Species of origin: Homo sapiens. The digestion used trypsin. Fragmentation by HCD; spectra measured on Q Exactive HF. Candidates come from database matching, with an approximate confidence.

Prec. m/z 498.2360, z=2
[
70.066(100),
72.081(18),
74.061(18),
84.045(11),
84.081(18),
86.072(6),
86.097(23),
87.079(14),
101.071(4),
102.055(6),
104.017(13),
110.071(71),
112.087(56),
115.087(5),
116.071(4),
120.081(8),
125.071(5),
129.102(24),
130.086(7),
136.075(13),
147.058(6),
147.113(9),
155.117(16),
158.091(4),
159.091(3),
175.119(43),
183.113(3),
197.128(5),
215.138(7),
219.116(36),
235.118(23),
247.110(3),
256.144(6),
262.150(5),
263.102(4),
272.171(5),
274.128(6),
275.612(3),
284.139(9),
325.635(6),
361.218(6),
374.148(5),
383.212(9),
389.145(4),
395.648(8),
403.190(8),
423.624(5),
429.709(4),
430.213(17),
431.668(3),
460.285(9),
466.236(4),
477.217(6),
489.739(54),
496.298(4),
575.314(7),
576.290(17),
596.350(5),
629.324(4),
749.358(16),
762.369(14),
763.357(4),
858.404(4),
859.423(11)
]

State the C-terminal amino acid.
The residue is arginine (R).

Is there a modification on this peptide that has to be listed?
Affirmative: oxidation on M1 and propionamide on C3.

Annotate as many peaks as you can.
y1 +R = 175.12 | y2 +S = 262.15 | y3 +V = 361.22 | y4 +V = 460.29 | y5 +D = 575.31 | y6 +C(+71.04) = 749.36 | b2 +M(+15.99)V = 247.11 | y1-17 = 158.09 | b2-64 = 183.11 | a2 = 219.12 | precursor-64^2 = 466.24 | immonium V = 72.08 | immonium R-17 = 112.09

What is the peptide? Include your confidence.
1) M(+15.99)VC(+71.04)DVVSR, probability 99%

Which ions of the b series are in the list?
b2.

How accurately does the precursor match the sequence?
Theoretical m/z 498.2361; mass error -0.1 ppm.

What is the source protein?
Guanine nucleotide-binding protein G(o) subunit alpha (GNAO1, P09471), residues 106 to 113.

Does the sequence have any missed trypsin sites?
No missed sites.